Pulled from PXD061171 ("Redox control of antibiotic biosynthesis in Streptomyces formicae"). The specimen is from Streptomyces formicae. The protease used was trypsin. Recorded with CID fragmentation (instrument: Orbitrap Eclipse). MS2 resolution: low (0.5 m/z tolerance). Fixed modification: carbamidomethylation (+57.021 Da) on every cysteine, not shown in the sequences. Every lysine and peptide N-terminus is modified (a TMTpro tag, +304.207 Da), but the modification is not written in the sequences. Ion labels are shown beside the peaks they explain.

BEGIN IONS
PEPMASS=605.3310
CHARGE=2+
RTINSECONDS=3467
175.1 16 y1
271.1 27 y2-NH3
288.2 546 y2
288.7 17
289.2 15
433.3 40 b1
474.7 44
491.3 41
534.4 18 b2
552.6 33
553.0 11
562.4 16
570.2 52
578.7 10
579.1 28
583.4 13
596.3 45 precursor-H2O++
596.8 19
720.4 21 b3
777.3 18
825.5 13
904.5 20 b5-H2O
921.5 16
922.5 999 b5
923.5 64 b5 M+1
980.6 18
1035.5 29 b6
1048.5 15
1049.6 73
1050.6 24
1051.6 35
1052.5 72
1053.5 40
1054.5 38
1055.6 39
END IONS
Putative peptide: QTWSDLR
Probability: 99%
Modified residues: only the fixed ones; Calculated monoisotopic mass: 1208.6474 Da; Matched intensity: 72%; Backbone bonds with an ion: 5 of 6; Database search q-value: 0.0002